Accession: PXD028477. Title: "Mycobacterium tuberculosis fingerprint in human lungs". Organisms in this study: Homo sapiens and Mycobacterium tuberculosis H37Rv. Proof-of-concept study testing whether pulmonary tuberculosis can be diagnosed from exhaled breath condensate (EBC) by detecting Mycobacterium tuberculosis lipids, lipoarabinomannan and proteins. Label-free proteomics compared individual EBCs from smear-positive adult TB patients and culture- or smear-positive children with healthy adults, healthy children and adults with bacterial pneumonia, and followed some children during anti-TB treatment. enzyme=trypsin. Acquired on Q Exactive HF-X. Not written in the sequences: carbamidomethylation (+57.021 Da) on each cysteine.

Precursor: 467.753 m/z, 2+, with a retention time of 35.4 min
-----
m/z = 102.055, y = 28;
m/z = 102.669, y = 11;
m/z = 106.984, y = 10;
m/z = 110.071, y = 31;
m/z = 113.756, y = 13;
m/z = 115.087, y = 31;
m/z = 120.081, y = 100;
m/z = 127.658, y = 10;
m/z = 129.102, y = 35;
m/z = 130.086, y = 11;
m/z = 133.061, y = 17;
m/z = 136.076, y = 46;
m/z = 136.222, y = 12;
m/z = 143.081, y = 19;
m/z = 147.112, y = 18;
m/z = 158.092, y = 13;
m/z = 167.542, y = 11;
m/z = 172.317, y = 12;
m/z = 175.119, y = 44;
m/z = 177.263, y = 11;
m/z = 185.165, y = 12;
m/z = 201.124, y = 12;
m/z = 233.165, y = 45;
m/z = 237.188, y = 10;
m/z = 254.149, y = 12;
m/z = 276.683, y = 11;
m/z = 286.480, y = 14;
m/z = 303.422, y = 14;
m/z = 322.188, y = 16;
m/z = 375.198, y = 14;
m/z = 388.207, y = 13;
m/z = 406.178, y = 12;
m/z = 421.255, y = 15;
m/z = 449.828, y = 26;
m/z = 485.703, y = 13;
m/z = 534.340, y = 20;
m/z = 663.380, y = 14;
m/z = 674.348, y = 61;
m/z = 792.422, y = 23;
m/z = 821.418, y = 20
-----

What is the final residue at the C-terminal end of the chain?
Arginine [R].

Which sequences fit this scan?
1. AAEELVFR (confident)

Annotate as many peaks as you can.
120.081 is Imm-F; 175.119 is y1; 115.087 is a2; 102.055 is Imm-E; 792.422 is y6; 534.340 is y4; 143.081 is b2; 322.188 is y2; 421.255 is y3; 663.380 is y5; 388.207 is y6-NH3 2+; 158.092 is y1-NH3

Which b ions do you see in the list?
b2.